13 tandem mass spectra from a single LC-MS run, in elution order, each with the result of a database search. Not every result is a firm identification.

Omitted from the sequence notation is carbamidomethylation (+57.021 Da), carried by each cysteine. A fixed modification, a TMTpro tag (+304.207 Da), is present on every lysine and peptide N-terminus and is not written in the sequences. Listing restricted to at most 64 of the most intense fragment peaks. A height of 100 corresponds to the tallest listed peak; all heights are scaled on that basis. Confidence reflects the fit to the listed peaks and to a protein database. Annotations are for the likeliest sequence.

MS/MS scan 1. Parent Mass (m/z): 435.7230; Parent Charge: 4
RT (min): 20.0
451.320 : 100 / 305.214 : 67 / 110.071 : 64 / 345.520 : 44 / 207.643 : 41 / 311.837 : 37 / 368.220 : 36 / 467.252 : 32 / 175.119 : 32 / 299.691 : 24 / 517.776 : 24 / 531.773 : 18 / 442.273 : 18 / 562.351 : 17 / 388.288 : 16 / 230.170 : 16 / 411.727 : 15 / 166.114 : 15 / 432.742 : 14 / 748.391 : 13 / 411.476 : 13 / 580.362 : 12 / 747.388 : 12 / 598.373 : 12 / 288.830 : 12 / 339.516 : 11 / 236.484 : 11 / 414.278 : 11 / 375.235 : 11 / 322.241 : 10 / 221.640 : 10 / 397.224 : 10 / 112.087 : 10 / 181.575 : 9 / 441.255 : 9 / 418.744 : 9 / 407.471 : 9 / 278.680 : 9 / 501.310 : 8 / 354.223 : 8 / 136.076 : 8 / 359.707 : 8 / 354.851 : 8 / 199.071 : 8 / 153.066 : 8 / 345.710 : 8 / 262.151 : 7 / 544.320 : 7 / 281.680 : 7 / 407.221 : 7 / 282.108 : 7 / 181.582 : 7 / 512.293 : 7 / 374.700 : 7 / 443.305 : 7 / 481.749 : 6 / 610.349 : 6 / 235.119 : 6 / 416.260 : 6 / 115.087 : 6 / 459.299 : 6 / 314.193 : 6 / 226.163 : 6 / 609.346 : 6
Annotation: 110.071 imm. H, 112.087 imm. R-NH3, 221.640 b1++, 226.163 y1++, 281.680 y2-H2O++, 288.830 b4+++, 299.691 b2++, 305.214 whole tag, 359.707 b3-NH3++, 368.220 b3++, 414.278 a1, 432.742 b4++, 442.273 b1, 451.320 y1, 467.252 b5-H3PO4++, 531.773 b6-H3PO4++, 562.351 y2-H2O, 580.362 y2, 598.373 b2
Candidate: HRHES[Phospho]EEK [99%]
Modifications: phosphorylation on S5
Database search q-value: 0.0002
Measured neutral mass: 1738.863 Da

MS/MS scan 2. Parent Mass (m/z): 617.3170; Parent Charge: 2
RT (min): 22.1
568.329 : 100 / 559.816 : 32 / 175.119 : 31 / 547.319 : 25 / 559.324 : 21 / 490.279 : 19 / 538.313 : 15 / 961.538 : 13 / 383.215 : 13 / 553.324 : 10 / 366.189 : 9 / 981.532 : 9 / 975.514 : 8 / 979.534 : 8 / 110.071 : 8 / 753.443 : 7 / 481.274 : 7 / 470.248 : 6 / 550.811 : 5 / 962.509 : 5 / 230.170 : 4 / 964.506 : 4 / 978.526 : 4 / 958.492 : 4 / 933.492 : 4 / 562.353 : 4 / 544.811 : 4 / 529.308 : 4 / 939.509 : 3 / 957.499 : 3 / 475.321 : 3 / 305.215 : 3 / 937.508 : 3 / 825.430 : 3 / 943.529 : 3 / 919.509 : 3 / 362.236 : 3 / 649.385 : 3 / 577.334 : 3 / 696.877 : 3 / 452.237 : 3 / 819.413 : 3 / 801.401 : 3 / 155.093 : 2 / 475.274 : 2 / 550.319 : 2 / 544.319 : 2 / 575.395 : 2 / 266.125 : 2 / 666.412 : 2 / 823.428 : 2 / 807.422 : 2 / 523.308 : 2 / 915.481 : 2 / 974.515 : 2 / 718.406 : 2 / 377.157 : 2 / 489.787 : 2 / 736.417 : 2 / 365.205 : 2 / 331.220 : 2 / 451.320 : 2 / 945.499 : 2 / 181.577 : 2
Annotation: 175.119 y1, 305.215 whole tag, 331.220 y2, 362.236 b1, 475.321 b2, 481.274 b7-H3PO4++, 562.353 b3, 568.329 precursor-H3PO4++, 649.385 b4, 718.406 b5-H2O, 736.417 b5, 961.538 b7-H3PO4
Candidate: GLSSSS[Phospho]RR [90%]; alternatively GLSSS[Phospho]SRR [10%]
Modifications: phosphorylation on S6
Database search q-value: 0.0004
Measured neutral mass: 1232.619 Da

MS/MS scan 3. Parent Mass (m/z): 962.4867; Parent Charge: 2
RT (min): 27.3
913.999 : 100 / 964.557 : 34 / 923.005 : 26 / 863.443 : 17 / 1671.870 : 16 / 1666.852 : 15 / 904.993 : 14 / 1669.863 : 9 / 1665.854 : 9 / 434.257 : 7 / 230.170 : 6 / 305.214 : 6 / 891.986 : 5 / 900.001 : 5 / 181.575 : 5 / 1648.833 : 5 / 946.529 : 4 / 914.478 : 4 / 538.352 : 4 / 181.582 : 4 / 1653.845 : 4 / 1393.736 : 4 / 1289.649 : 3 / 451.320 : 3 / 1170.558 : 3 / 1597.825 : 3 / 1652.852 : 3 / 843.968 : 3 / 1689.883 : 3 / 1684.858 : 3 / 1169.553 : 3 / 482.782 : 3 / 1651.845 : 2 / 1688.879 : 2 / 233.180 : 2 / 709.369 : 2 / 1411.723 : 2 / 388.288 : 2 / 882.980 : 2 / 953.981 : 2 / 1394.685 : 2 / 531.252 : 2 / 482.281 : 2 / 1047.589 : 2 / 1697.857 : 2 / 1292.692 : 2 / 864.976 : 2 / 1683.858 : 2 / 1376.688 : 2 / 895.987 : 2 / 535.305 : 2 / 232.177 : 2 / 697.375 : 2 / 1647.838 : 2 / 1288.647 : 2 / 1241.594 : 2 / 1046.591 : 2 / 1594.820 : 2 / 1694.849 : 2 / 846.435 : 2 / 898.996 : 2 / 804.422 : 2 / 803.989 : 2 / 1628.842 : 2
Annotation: 305.214 whole tag, 434.257 b1, 451.320 y1, 482.281 y6++, 535.305 b2, 538.352 y2, 709.369 b4, 863.443 b6-H3PO4, 946.529 y6-NH3, 953.981 precursor-NH3++, 1046.591 y7-H3PO4, 1047.589 y7-H3PO4 M+1, 1288.647 b10-H3PO4
Candidate: ETSSAT[Phospho]PGRDSK [85%]
Modifications: phosphorylation on T6
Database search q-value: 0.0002
Measured neutral mass: 1922.959 Da

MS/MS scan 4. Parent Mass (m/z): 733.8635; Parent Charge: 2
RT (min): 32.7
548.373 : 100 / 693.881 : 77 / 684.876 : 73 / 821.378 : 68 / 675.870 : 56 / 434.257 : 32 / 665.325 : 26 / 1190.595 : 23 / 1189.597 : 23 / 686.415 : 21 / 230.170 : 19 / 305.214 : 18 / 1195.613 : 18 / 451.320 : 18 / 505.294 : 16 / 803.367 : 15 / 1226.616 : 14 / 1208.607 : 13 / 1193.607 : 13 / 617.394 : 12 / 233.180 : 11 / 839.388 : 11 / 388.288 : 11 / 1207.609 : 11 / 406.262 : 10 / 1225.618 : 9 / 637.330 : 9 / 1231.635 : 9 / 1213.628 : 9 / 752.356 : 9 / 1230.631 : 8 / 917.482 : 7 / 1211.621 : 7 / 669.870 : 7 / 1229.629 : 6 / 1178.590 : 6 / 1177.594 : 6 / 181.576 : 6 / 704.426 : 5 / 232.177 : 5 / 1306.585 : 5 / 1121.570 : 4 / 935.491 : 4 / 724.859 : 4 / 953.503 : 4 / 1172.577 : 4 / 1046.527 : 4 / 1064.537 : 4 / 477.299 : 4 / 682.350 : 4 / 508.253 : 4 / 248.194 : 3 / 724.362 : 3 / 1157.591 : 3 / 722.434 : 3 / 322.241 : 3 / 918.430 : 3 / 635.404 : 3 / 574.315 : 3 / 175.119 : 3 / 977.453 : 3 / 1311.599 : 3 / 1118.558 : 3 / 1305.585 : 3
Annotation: 305.214 whole tag, 406.262 a1, 434.257 b1, 451.320 y1, 477.299 a2, 505.294 b2, 548.373 y2, 617.394 y3-H3PO4, 637.330 a3, 665.325 b3, 684.876 precursor-H3PO4++, 704.426 y4-H3PO4, 724.362 a4, 724.859 precursor-H2O++, 752.356 b4, 821.378 b5-H3PO4, 918.430 b6-H3PO4, 935.491 y6-H3PO4
Candidate: EACSS[Phospho]PK [95%]
Modifications: phosphorylation on S5
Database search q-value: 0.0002
Measured neutral mass: 1465.712 Da

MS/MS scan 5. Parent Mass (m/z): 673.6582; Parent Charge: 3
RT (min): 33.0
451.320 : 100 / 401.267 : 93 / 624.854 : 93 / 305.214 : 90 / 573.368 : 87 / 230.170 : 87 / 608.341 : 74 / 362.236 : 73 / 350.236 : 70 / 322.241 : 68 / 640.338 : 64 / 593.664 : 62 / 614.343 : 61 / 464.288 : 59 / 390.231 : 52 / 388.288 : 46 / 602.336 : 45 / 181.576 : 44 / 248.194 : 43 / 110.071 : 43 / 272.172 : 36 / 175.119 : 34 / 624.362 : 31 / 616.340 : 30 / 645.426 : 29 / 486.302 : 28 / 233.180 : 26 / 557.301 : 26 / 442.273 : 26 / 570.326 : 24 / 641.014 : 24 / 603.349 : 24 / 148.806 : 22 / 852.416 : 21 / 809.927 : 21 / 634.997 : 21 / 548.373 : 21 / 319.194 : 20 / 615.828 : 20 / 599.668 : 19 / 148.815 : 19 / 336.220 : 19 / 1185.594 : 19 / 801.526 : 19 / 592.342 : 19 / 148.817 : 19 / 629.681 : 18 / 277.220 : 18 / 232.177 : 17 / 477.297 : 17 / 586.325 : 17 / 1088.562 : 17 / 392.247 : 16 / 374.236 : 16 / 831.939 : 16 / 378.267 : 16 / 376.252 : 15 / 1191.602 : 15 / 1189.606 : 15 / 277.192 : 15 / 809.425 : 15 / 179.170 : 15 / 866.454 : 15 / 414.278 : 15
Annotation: 110.071 imm. H, 305.214 whole tag, 401.267 y4++, 414.278 a1, 442.273 b1, 451.320 y1, 486.302 y6-H3PO4++, 557.301 b2, 592.342 y8-H3PO4++, 640.338 b3-H3PO4, 801.526 y4, 852.416 b5-H3PO4
Candidate: HDT[Phospho]PDTS[Phospho]PPRK [85%]; alternatively HDT[Phospho]PDT[Phospho]SPPRK [15%]
Modifications: phosphorylation on T3 and phosphorylation on S7
Measured neutral mass: 2017.953 Da

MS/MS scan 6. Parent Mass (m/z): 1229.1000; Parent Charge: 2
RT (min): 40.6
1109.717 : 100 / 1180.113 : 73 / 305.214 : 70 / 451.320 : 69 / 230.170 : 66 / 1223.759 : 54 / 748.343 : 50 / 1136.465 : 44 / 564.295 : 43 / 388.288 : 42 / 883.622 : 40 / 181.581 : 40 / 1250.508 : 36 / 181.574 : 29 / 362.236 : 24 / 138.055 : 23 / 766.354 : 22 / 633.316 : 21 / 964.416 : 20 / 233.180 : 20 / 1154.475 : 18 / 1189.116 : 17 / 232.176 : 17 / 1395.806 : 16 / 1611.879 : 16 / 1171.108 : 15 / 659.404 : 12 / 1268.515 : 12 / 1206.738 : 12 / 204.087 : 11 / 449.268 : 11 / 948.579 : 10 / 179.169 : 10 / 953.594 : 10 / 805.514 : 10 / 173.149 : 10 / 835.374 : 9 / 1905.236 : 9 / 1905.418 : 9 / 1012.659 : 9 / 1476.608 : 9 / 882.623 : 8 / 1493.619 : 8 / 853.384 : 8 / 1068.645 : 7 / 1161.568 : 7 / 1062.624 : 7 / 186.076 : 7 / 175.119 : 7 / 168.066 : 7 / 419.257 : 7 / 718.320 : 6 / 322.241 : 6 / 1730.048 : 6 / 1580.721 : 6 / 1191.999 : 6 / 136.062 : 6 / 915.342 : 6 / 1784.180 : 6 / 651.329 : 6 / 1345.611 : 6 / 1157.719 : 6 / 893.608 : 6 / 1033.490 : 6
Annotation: 305.214 whole tag, 362.236 b1, 449.268 b2, 451.320 y1, 564.295 b3, 633.316 b4-H2O, 651.329 b4, 659.404 internal-PEK, 748.343 b5-H2O, 766.354 b5, 835.374 b6-H3PO4, 883.622 y2, 915.342 b6-H2O, 964.416 b7-H3PO4, 1012.659 y3, 1109.717 y4, 1136.465 b9-H3PO4, 1180.113 precursor-H3PO4++, 1206.738 y5-NH3, 1223.759 y5, 1250.508 b10-H3PO4, 1395.806 y7, 1476.608 b12-H3PO4
Candidate: GSDSDS[Phospho]EGDNPEKK [70%]; alternatively GSDS[Phospho]DSEGDNPEKK [30%]
Measured neutral mass: 2456.185 Da

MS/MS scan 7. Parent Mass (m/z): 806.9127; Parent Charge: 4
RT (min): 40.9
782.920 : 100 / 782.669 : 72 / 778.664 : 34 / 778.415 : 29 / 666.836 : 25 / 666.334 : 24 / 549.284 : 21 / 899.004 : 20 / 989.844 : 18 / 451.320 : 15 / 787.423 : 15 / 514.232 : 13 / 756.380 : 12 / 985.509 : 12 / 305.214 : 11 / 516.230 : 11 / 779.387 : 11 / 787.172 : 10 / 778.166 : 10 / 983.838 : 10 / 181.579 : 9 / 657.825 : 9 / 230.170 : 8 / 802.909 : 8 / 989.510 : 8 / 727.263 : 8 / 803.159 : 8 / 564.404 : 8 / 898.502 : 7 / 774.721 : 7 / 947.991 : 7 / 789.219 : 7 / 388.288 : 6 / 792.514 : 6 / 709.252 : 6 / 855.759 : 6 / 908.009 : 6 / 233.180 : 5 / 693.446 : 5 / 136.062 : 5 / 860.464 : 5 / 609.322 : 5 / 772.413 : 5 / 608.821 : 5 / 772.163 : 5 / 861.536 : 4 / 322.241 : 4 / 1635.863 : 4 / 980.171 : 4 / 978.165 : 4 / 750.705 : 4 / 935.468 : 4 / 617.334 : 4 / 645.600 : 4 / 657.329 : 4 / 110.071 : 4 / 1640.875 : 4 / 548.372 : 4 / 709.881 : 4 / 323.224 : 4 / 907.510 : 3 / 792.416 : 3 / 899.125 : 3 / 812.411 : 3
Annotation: 305.214 whole tag, 451.320 y1, 549.284 b2, 564.404 y2, 608.821 b8++, 609.322 b8++ M+1, 657.329 b9-H2O++, 657.825 b9-NH3++, 666.334 b9++, 666.836 b9++ M+1, 693.446 y3, 779.387 y18+++, 792.416 b4, 792.514 y4, 861.536 y5-H3PO4, 898.502 y14-H3PO4++
Candidate: EDSRPGNRDPQPAAQARDS[Phospho]VELK [90%]
Modifications: phosphorylation on S19
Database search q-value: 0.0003
Measured neutral mass: 3223.622 Da

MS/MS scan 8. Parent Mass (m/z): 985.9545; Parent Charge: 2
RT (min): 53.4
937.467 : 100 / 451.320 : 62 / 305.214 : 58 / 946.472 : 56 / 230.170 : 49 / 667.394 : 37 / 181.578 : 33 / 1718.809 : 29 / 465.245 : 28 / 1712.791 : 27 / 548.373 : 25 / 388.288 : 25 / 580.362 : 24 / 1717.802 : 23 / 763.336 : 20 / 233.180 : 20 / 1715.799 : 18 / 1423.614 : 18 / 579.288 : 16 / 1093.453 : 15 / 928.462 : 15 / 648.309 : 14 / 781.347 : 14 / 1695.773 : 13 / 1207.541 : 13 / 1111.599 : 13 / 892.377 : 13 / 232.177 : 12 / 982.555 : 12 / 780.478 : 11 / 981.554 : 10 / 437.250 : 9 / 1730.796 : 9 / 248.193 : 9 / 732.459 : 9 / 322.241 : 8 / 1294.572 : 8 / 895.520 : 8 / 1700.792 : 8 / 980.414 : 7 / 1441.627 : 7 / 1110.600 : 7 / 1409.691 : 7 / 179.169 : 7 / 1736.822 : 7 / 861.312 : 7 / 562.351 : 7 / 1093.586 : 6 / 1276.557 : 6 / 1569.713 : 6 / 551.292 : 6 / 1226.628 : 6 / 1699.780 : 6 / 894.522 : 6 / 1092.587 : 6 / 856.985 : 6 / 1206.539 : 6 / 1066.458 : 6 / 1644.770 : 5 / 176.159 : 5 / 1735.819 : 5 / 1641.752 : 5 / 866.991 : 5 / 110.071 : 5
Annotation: 305.214 whole tag, 437.250 a1, 451.320 y1, 465.245 b1, 551.292 a2, 562.351 y2-H2O, 579.288 b2, 580.362 y2, 648.309 b3-H3PO4, 667.394 y3, 763.336 b4-H3PO4, 780.478 y4, 861.312 b4, 892.377 b5-H3PO4, 894.522 y5, 981.554 y6, 1092.587 y7-H2O, 1093.453 b7-H3PO4, 1093.586 y7-H2O M+1, 1110.600 y7, 1206.539 b8-H3PO4
Candidate: CNS[Phospho]DESNLSEK [99%]
Modifications: phosphorylation on S3
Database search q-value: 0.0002
Measured neutral mass: 1969.894 Da

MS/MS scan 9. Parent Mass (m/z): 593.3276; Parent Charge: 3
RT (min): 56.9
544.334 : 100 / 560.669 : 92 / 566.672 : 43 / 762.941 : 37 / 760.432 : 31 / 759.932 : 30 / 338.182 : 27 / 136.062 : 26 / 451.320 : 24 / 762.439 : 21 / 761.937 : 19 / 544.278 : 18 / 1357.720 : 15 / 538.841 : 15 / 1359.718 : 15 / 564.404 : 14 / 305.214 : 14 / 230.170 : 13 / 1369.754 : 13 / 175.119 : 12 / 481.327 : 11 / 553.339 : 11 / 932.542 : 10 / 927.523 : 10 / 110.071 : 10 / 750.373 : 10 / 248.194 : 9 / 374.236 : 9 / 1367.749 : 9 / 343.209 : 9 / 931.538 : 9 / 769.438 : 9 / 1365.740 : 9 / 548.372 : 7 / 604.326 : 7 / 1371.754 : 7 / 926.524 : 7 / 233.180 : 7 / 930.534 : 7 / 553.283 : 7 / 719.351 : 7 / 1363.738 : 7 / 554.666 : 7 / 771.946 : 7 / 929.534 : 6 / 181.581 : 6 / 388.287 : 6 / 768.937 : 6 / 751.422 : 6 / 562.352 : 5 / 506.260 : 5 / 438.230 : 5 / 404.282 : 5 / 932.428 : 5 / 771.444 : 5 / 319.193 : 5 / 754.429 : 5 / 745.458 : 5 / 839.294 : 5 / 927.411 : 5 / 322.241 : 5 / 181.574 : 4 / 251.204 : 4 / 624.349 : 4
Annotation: 305.214 whole tag, 438.230 b5-H3PO4++, 451.320 y1, 481.327 y5++, 538.841 y6++, 560.669 precursor-H3PO4+++, 564.404 y2, 604.326 b3-H3PO4, 719.351 b4-H3PO4
Candidate: S[Phospho]TEDRQLLK [90%]; alternatively ST[Phospho]EDRQLLK [10%]
Modifications: phosphorylation on S1
Measured neutral mass: 1776.961 Da

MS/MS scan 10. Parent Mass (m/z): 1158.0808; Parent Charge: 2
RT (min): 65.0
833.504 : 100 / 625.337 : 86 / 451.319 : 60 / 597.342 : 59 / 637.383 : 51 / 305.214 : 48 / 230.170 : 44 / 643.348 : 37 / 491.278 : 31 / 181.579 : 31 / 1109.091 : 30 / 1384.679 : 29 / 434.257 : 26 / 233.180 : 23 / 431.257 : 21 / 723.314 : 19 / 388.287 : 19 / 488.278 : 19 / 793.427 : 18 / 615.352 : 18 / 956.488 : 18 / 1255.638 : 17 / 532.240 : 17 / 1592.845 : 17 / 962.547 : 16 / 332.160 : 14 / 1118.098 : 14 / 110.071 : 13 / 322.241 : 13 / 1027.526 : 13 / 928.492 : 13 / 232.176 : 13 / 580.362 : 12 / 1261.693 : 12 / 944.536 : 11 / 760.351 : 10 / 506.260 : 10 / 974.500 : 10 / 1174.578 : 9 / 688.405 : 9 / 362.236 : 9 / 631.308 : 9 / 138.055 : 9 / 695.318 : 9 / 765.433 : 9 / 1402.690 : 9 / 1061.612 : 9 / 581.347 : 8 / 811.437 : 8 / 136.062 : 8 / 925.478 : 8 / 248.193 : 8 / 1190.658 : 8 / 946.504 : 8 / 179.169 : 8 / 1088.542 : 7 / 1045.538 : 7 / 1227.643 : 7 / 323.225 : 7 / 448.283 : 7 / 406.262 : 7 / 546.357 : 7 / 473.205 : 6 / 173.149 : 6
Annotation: 110.071 imm. H, 305.214 whole tag, 332.160 internal-PAY, 362.236 b1, 431.257 b2-H3PO4, 451.319 y1, 488.278 b3-H3PO4, 532.240 internal-PAYAE, 580.362 y2, 625.337 b4-H3PO4, 631.308 internal-PAYAEV, 637.383 y3, 695.318 a4, 723.314 b4, 793.427 b6-H3PO4, 833.504 y5, 944.536 y6-H2O, 956.488 b7-H3PO4, 962.547 y6, 1027.526 b8-H3PO4, 1061.612 y7, 1109.091 precursor-H3PO4++, 1190.658 y8, 1255.638 b10-H3PO4, 1261.693 y9, 1384.679 b11-H3PO4, 1592.845 y12
Candidate: GS[Phospho]GHPAYAEVEPVGEK [99%]
Modifications: phosphorylation on S2
Measured neutral mass: 2314.147 Da

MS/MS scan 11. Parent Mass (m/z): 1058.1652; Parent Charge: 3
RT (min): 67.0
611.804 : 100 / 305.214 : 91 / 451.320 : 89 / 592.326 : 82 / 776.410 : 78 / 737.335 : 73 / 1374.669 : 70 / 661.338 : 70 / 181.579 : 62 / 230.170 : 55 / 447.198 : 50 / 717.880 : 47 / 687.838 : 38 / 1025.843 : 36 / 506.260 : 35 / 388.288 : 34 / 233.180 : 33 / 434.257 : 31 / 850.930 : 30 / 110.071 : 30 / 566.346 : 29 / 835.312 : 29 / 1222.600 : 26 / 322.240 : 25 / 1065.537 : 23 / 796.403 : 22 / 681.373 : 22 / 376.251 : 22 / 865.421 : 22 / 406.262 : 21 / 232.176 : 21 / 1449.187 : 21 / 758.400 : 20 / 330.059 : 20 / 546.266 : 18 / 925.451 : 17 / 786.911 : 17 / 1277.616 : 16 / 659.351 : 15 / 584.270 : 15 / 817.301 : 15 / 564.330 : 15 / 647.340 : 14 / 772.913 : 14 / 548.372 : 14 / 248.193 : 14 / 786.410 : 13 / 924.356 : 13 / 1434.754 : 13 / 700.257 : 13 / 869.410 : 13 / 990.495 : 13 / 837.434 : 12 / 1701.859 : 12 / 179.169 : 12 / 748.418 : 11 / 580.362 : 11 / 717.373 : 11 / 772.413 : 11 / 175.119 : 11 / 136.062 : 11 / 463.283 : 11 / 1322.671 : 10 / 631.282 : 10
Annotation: 110.071 imm. H, 305.214 whole tag, 406.262 b1, 447.198 internal-PPHD, 451.320 y1, 463.283 b2, 546.266 internal-PPHDV, 564.330 a3, 566.346 y2, 592.326 b3, 611.804 b9++, 631.282 internal-PSPPHD, 659.351 internal-PPHDVL, 661.338 b10++, 681.373 y3, 687.838 y10-H3PO4++, 717.880 b11++, 748.418 a5, 758.400 b5-H2O, 776.410 b5, 786.410 b12++, 786.911 b12++ M+1, 796.403 y4, 850.930 b13++, 865.421 y5-H3PO4, 1065.537 y7-H3PO4, 1222.600 b9, 1277.616 y9-H3PO4, 1374.669 y10-H3PO4, 1434.754 b11
Candidate: TGEPSPPHDVLHEPPDTVS[Phospho]DDDK [95%]
Modifications: phosphorylation on S19
Measured neutral mass: 3171.474 Da

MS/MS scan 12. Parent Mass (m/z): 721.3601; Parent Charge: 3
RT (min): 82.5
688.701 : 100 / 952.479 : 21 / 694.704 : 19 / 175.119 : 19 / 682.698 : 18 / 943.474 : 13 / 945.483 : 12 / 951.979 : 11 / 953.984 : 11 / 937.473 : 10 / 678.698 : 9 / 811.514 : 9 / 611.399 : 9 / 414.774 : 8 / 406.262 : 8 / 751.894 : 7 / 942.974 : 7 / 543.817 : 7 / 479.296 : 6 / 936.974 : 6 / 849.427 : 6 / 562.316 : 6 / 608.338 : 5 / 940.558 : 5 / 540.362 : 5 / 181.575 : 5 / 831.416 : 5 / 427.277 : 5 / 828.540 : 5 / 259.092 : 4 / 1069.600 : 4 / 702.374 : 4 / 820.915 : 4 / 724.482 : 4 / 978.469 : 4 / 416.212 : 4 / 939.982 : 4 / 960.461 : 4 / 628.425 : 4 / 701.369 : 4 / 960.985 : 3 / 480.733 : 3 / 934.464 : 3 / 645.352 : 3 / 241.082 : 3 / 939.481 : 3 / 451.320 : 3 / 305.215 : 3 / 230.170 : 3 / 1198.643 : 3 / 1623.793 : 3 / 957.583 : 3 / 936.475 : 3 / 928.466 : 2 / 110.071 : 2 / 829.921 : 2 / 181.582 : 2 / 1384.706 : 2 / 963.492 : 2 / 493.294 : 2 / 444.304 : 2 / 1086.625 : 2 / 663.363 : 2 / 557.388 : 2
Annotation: 175.119 y1, 241.082 internal-EE-H2O, 259.092 internal-EE, 305.215 whole tag, 406.262 b1, 414.774 y7++, 427.277 y3-NH3, 444.304 y3, 479.296 y8++, 493.294 b2, 540.362 y4-NH3, 543.817 y9++, 557.388 y4, 562.316 b3-H3PO4, 608.338 y10++, 611.399 y5-NH3, 628.425 y5, 663.363 b4-H3PO4, 688.701 precursor-H3PO4+++, 701.369 y12++, 724.482 y6-NH3, 751.894 y13++, 811.514 y7-NH3, 828.540 y7, 829.921 y15-H3PO4++, 849.427 b6-H3PO4, 940.558 y8-NH3, 945.483 b15-H3PO4++, 957.583 y8, 978.469 b7-H3PO4, 1069.600 y9-NH3, 1086.625 y9, 1198.643 y10-NH3, 1384.706 y12-NH3
Candidate: TSS[Phospho]TGEEEESLAILRR [95%]
Modifications: phosphorylation on S3
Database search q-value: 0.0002
Measured neutral mass: 2161.058 Da

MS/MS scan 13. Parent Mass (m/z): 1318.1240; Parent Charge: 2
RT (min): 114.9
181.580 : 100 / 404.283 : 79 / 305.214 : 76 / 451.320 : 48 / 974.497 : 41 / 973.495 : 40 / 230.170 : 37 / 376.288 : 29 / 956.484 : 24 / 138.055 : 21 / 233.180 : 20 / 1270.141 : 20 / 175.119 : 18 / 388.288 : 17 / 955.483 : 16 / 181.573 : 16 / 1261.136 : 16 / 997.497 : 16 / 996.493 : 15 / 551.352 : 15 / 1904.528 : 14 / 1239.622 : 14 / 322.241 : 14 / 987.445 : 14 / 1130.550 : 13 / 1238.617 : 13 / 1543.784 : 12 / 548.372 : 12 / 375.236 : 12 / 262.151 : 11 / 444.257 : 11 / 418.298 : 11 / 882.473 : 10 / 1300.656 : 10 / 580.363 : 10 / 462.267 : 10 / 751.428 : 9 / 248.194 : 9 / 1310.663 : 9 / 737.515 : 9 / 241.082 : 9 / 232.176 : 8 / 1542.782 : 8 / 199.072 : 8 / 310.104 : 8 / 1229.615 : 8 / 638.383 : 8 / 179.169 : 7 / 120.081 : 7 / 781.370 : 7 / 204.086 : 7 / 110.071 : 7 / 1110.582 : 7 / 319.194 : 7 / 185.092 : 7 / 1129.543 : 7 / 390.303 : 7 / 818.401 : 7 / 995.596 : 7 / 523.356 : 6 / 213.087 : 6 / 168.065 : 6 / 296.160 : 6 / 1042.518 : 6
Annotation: 120.081 imm. F, 175.119 y1, 262.151 y2, 296.160 internal-PPT, 305.214 whole tag, 375.236 y3, 376.288 a1, 404.283 b1, 444.257 y4-H2O, 462.267 y4, 523.356 a2, 551.352 b2, 638.383 b3, 955.483 y9-H2O, 973.495 y9, 974.497 y9 M+1, 996.493 b7, 997.497 b7 M+1, 1042.518 y10-H3PO4, 1129.543 y11-H3PO4, 1238.617 b9, 1239.622 b9 M+1
Candidate: VFSGGEDLEAVSS[Phospho]PPTSESLSR [95%]
Modifications: phosphorylation on S13
Measured neutral mass: 2634.233 Da

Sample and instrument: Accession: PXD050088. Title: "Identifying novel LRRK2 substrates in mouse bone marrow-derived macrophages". Derived from Mus musculus. The study asks how the Parkinson's disease-linked LRRK2 G2019S variant, and a kinase-dead D1994A mutant, change LRRK2 substrate phosphorylation in mouse bone marrow-derived macrophages after lysosomal damage. Wild-type and mutant macrophages, untreated or treated with LLOMe, were compared by TMTpro 16-plex proteomics and phosphoproteomics with four replicates per condition. Experimental condition: material: bone marrow-derived macrophages. Digestion was done with trypsin. Spectra were recorded on Orbitrap Eclipse using HCD fragmentation.